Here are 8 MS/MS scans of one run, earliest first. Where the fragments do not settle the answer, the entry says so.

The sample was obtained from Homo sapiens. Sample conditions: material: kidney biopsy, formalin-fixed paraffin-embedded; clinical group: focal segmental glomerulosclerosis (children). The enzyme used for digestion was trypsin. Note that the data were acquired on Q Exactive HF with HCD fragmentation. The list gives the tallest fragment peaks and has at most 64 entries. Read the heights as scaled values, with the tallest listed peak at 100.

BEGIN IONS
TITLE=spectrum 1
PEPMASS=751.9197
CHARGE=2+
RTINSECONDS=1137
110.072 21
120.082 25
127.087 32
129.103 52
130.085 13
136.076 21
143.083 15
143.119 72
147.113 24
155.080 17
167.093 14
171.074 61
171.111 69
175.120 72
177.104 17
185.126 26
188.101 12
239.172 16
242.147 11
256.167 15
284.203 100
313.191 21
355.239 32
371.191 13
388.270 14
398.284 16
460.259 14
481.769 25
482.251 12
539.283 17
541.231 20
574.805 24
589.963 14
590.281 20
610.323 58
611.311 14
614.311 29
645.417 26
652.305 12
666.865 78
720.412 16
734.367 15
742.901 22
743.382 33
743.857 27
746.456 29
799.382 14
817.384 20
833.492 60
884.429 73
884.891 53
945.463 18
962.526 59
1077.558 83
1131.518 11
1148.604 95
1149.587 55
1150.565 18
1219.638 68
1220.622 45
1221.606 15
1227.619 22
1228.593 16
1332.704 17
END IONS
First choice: GILAADESTGSIAK[+14.0157]R
Confidence in the match: 85%
Monoisotopic mass: 1501.8100 Da
Precursor mass error: +9.9 ppm
Matched intensity: 51%
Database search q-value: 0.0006
Species: Homo sapiens
Residues whose order the peaks leave open: G1-I2, G10-I12, A13-K14
Matched peaks: 143.08 int. AA | 143.12 a2 | 171.11 b2 | 175.12 y1 | 256.17 int. LAA | 284.20 b3 | 355.24 b4 | 388.27 y3 | 481.77 y9^2 | 539.28 y10^2 | 574.81 y11^2 | 610.32 y12^2 | 645.42 y6 | 666.87 y13^2 | 742.90 precursor-H2O^2 | 746.46 y7 | 833.49 y8 | 962.53 y9 | 1077.56 y10 | 1148.60 y11 | 1219.64 y12 | 1332.70 y13

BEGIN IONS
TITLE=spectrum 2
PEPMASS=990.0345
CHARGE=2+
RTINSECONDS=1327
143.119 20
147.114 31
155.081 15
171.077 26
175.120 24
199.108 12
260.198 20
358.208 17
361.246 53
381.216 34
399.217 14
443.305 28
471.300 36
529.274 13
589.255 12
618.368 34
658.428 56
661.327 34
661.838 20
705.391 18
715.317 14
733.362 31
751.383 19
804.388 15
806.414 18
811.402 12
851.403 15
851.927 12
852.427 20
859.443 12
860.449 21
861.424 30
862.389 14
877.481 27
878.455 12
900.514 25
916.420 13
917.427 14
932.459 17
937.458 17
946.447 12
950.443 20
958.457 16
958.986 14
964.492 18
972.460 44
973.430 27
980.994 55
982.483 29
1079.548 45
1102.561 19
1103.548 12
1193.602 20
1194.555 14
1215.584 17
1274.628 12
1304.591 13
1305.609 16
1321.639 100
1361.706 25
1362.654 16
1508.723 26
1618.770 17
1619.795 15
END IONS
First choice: K[+14.0157]SQIFSTASDNQPTVTIK
Confidence in the match: 90%
Monoisotopic mass: 1978.0371 Da
Precursor mass error: +8.8 ppm
Matched intensity: 40%
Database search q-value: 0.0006
Species: Homo sapiens
Residues whose order the peaks leave open: K1-Q3, T7-A8, P13-V15
Matched peaks: 147.11 y1 | 260.20 y2 | 358.21 b3 | 361.25 y3 | 471.30 b4 | 618.37 b5 | 661.33 b12^2 | 705.39 b6 | 851.93 b16-NH3^2 | 852.43 b16-NH3^2 M+1 | 860.45 b8-NH3 | 877.48 b8 | 900.51 y8 | 964.49 b9 | 1079.55 b10 | 1102.56 y10 | 1193.60 b11 | 1304.59 b12-NH3 | 1321.64 b12 | 1361.71 y13

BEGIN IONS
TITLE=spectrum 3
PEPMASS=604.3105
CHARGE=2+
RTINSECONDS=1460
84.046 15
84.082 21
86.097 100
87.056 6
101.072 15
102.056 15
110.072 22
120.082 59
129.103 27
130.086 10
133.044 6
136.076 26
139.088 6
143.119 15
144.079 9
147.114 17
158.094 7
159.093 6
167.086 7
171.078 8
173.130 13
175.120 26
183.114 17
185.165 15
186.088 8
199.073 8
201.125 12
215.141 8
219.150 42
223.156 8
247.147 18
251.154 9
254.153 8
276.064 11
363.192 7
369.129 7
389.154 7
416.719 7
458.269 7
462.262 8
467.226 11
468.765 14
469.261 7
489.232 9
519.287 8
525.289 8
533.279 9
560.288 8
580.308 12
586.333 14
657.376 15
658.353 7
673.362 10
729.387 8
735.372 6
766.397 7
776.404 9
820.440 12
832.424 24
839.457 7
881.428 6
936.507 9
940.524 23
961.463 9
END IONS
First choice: FVEPC[+57.0215]IVESK
Confidence in the match: 85%
Monoisotopic mass: 1206.5955 Da
Precursor mass error: +9.1 ppm
Matched intensity: 44%
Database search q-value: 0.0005
Species: Homo sapiens
Residues whose order the peaks leave open: F1-V2, C5-I6, E8-S9
Matched peaks: 84.05 immonium E-H2O | 84.08 immonium K-NH3 | 86.10 immonium L/I | 102.06 immonium E | 120.08 immonium F | 129.10 y1-H2O | 130.09 y1-NH3 | 133.04 immonium C(cam) | 147.11 y1 | 219.15 a2 | 247.15 b2 | 363.19 y3 | 416.72 y7^2 | 462.26 y4 | 735.37 y6 | 832.42 y7 | 961.46 y8

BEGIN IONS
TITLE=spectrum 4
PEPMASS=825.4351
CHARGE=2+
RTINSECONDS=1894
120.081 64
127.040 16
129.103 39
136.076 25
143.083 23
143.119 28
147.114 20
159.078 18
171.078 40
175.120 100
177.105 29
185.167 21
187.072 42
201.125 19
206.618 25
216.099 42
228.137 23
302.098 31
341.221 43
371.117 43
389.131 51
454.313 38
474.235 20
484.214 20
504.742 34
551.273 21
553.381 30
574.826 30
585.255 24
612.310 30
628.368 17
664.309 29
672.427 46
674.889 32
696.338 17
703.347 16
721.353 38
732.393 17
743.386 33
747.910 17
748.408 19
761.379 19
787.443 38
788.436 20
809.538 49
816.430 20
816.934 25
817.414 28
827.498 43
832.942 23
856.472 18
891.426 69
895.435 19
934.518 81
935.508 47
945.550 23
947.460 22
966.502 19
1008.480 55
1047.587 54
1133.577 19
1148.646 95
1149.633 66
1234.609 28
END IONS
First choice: DADSITLFDVQQK[+14.0157]R
Confidence in the match: 85%
Monoisotopic mass: 1648.8420 Da
Precursor mass error: +8.2 ppm
Matched intensity: 38%
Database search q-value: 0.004
Species: Homo sapiens
Residues whose order the peaks leave open: D1-A2, V10-K13
Matched peaks: 120.08 immonium F | 159.08 a2 | 175.12 y1 | 187.07 b2 | 302.10 b3 | 371.12 b4-H2O | 389.13 b4 | 574.83 y9^2 | 585.26 b6-H2O | 672.43 y5 | 674.89 y11^2 | 732.39 y12^2 | 787.44 y6 | 816.43 precursor-H2O^2 | 816.93 precursor-H2O^2 M+1 | 934.52 y7 | 1047.59 y8 | 1148.65 y9

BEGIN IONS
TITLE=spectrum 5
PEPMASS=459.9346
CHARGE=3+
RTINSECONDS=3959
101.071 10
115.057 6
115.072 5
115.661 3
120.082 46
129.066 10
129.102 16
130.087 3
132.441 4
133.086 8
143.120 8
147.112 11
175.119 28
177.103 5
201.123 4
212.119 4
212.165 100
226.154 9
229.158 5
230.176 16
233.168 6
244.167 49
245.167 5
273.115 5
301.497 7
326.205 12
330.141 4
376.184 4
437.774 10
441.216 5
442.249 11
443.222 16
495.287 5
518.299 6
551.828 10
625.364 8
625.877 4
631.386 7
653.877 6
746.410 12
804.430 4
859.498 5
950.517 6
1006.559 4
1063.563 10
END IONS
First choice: AGFLDLK[+14.0157]DFLPK
Confidence in the match: 65%
Also possible: AGFLDLKD[+14.0157]FLPK (20%)
Same sequence; the site is what is uncertain.
Species: Homo sapiens
Matched peaks (first sequence): 101.07 a2 | 120.08 immonium F | 129.07 b2 | 129.10 y1-H2O | 130.09 y1-NH3 | 147.11 y1 | 226.15 y2-H2O | 244.17 y2 | 376.18 int. FLD | 437.77 y7^2 | 495.29 y8^2 | 518.30 int. LK[+14.0157]DF | 551.83 y9^2 | 625.36 y10^2 | 653.88 y11^2

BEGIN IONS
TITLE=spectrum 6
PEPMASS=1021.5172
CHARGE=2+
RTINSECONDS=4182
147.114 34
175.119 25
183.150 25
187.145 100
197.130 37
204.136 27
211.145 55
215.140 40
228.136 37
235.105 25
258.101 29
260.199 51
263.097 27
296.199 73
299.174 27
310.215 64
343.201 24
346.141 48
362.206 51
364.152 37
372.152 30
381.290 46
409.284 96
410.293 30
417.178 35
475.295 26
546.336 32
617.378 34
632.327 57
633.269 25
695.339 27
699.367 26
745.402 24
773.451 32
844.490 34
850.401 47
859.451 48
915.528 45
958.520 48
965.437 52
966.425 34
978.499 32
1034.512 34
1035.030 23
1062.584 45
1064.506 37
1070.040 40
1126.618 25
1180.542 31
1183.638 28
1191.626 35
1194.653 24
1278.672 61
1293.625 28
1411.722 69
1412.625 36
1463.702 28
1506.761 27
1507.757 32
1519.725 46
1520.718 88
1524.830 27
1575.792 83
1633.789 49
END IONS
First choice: DFTATDLSEFAAK[+27.9949]AALSAGK
Confidence in the match: 90%
Monoisotopic mass: 2041.0004 Da
Precursor mass error: +9.5 ppm
Matched intensity: 25%
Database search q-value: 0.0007
Species: Homo sapiens
Residues whose order the peaks leave open: D1-T3, A4-T5, D6-L7, K13-A15, S17-A18
Matched peaks: 147.11 y1 | 204.14 y2 | 235.11 a2 | 299.17 int. AAK[+27.9949] | 343.20 int. AALS | 346.14 b3-H2O | 362.21 y4 | 364.15 b3 | 417.18 b4-H2O | 475.30 y5 | 773.45 y8 | 844.49 y9 | 915.53 y10 | 1062.58 y11 | 1191.63 y12 | 1278.67 y13 | 1506.76 y15 | 1507.76 y15 M+1

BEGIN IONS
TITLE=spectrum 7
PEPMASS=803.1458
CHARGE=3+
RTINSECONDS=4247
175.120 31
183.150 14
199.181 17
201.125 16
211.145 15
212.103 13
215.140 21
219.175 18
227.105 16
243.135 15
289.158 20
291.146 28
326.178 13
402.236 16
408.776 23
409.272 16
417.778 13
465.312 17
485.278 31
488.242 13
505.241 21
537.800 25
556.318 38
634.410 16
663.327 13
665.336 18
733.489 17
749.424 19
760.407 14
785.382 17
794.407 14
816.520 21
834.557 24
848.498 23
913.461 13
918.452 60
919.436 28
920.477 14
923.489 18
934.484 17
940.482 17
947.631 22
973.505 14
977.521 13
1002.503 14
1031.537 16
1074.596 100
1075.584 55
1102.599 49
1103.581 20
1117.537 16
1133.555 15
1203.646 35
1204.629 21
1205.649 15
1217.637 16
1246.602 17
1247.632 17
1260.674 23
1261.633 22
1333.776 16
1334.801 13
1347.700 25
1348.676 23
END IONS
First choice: K[+14.0157]LAPPLVTLLSGEPEVQYVALR
Confidence in the match: 35%
Matched peaks: 175.12 y1 | 408.78 b8-H2O^2 | 417.78 b8^2 | 465.31 b9-H2O^2 | 537.80 y9^2 | 665.34 y12-H2O^2 | 733.49 b7 | 749.42 y6 | 816.52 b8-H2O | 834.56 b8 | 848.50 y7 | 947.63 b9 | 1074.60 y9 | 1203.65 y10 | 1260.67 y11 | 1347.70 y12

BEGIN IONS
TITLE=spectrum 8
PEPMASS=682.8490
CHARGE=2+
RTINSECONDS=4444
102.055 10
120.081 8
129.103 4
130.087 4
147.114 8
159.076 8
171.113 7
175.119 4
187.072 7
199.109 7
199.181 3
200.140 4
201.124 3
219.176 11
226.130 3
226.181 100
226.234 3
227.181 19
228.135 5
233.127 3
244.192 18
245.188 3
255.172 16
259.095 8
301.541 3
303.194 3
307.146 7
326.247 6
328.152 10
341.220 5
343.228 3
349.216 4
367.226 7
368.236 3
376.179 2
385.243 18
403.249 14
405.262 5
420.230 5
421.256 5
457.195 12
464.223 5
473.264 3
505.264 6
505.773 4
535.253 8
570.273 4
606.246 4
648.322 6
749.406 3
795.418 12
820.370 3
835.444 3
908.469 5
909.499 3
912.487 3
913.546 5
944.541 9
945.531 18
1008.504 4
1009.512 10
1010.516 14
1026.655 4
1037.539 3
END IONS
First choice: [+27.9949]-GIEELFLDLC[+57.0215]K
Confidence in the match: 85%
Monoisotopic mass: 1363.6694 Da
Precursor mass error: +10.3 ppm
Matched intensity: 20%
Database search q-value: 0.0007
Species: Homo sapiens
Residues whose order the peaks leave open: G1-I2, F6-L7
Matched peaks: 102.06 immonium E | 120.08 immonium F | 129.10 y1-H2O | 130.09 y1-NH3 | 147.11 y1 | 171.11 a2 | 199.11 b2 | 307.15 y2 | 328.15 b3 | 420.23 y3 | 457.20 b4 | 535.25 y4 | 795.42 y6 | 1037.54 y8